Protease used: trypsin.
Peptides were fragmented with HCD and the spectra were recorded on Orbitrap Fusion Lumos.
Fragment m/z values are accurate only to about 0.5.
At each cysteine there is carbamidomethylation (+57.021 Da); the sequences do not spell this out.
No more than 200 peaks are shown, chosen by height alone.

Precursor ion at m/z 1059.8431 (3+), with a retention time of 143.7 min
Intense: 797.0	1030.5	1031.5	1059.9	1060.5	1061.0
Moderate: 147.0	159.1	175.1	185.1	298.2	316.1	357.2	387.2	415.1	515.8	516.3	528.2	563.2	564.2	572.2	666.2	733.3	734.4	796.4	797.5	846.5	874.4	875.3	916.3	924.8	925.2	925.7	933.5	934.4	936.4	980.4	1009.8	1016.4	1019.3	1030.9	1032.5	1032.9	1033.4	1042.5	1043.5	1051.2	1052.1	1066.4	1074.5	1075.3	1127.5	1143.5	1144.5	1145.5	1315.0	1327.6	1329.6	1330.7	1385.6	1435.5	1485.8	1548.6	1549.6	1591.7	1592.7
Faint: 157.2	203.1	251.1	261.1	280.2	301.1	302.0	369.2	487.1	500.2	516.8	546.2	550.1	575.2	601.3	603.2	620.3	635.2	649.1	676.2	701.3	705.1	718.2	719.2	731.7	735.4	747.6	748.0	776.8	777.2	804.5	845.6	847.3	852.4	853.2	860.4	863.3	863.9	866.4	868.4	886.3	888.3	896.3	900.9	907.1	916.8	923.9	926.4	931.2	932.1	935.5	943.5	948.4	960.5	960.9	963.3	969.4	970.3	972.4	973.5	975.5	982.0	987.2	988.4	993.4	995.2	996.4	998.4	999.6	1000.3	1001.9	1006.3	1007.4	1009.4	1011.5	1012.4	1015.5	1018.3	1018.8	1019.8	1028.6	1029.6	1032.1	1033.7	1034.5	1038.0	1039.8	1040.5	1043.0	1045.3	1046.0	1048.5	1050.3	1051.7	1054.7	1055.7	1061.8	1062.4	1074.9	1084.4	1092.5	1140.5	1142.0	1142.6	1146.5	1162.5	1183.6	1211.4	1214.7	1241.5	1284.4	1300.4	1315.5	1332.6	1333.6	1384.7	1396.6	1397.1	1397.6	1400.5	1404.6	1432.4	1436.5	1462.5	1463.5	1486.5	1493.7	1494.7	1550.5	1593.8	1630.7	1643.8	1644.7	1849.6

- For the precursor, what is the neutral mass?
  From (m/z − 1.00728) × 3 we get 3176.507 Da.

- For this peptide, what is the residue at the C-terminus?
  R, arginine.

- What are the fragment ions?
  159.1 [immonium W] | 203.1 [b2] | 316.1 [b3] | 369.2 [b4-H2O] | 387.2 [b4] | 516.3 [y9++] | 563.2 [y4] | 676.2 [y5] | 733.3 [y6] | 846.5 [y7] | 847.3 [y7 isotope] | 933.5 [y8] | 934.4 [y8 isotope] | 1030.5 [y9] | 1143.5 [y10] | 1144.5 [y10 isotope] | 1329.6 [y11] | 1435.5 [b12] | 1436.5 [b12 isotope] | 1548.6 [b13] | 1549.6 [b13 isotope]

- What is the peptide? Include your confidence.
  TTLAYGDM(+15.99)NHEWIGNEWLPSLGLPQYR
Reliability: 0.99

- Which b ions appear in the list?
  b2, b3, b4, b12 and b13.

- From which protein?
  MKIAA0897 protein (Ppfia4, Q69ZW5), residues 892 to 918; number of other genes with the same peptide: 1.